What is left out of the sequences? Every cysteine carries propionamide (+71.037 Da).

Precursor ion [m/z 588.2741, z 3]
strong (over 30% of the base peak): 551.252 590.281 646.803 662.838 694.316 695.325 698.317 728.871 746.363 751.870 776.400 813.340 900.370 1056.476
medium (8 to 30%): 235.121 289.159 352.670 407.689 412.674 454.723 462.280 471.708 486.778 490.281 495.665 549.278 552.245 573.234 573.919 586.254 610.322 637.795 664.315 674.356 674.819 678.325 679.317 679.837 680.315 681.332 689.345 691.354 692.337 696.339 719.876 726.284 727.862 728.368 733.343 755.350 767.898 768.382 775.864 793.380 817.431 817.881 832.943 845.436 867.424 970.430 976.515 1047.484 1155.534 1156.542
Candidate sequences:
1) EMLPHVGVSDFCETK 99%
Modifications: only the fixed ones; Chemical formula: C76H119N19O25S2; Precursor error: -3.5 ppm; Bonds covered: 9 of 14; Protein: DNA-directed RNA polymerase II subunit RPB2 (POLR2B, P30876); Species: Homo sapiens; Residues the ladder does not order: E1-M2, G7-V8, C12-K15
Fragment ions:
- y12^2, 695.325
- b7-H2O, 746.363
- y11^2, 646.803
- y4, 551.252
- y5, 698.317
- y7, 900.370
- y13^2, 751.870
- y6, 813.340
- y9, 1056.476
- b5-H2O, 590.281
- b8-H2O, 845.436
- internal PH, 235.121
- y10 iso1, 1156.542
- y10, 1155.534
- y11-H2O^2, 637.795
- y5-H2O, 680.315
- b6-H2O, 689.345
- b10-H2O, 1047.484

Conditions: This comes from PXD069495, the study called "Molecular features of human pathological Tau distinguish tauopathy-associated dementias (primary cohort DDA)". In terms of species, the sample is from Homo sapiens. Sample conditions: material: cerebral cortex; clinical group: chronic traumatic encephalopathy; extract: sarkosyl-insoluble fraction. Proteolysis: trypsin. The peptides were measured on timsTOF Pro.